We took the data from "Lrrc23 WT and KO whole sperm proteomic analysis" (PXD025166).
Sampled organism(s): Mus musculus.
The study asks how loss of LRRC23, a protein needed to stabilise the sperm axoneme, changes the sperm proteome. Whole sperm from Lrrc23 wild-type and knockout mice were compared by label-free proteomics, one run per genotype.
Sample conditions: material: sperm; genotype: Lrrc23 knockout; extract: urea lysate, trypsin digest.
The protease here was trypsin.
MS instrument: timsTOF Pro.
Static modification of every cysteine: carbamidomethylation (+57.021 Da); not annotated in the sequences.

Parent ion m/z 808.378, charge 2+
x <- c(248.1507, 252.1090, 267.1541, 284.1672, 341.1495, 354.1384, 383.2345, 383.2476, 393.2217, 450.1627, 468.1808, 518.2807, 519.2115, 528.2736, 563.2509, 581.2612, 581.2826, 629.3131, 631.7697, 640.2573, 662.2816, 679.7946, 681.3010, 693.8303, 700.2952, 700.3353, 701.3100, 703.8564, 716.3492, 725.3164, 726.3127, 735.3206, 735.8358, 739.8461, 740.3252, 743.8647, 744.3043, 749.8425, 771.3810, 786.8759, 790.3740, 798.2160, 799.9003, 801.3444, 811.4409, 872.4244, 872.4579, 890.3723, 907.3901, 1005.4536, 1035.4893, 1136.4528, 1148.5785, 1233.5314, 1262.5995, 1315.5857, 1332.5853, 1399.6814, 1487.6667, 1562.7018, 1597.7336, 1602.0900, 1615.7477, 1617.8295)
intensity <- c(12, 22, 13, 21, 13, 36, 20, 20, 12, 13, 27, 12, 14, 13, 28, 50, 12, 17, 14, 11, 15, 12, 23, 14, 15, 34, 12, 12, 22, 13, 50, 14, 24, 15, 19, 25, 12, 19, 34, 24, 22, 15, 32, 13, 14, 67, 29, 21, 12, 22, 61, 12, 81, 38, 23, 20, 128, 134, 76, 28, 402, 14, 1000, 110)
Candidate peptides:
- ESHNLYTCEVVHK | 0.99
Cleavages seen: 10 of 12 | Precursor neutral mass: 1614.741 Da
Fragment assignments: 284.1672 = y2 +HK, 383.2345 = y3 +V, 771.3810 = y6 +CEV, 872.4244 = y7 +T, 1035.4893 = y8 +Y, 1148.5785 = y9 +L, 1262.5995 = y10 +N, 1399.6814 = y11 +H, 700.3353 = y11++, 743.8647 = y12++ +S, 354.1384 = b3 +ESH, 468.1808 = b4 +N, 581.2612 = b5 +L, 1233.5314 = b10, 1332.5853 = b11 +V, 735.3206 = b12++ +H, 450.1627 = b4-H2O, 563.2509 = b5-H2O, 726.3127 = b6-H2O, 1315.5857 = b11-NH3, 1615.7477 = precursor